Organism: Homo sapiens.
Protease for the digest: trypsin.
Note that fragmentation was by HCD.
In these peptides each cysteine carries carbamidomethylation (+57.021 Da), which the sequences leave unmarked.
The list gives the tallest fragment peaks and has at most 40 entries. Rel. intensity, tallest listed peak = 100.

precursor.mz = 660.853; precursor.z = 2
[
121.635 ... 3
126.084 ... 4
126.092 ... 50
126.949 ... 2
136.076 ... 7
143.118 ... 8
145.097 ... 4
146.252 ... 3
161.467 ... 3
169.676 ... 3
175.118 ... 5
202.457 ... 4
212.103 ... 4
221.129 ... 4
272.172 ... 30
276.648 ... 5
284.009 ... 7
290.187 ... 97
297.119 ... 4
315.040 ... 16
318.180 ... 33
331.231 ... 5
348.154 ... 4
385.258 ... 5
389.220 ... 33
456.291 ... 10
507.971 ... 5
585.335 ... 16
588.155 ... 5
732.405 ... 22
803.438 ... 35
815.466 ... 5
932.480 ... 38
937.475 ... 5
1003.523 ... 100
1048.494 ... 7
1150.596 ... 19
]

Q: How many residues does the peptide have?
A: Its length is 11 residues.

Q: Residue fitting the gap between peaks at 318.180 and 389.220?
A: With a residue mass of 71.037, alanine (A) matches the gap of 71.040.

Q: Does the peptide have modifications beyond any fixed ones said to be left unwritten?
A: Yes, report acetylation on the N-terminus.

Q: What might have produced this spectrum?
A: (+42.01)-KFAEAFEAIPR (0.95)

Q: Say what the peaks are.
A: 143.118: a(1); 175.118: y(1); 272.172: y(2); 290.187: a(2); 318.180: b(2); 348.154: internal FAE; 385.258: y(3); 389.220: b(3); 456.291: y(4); 585.335: y(5); 732.405: y(6); 803.438: y(7); 932.480: y(8); 1003.523: y(9); 1150.596: y(10)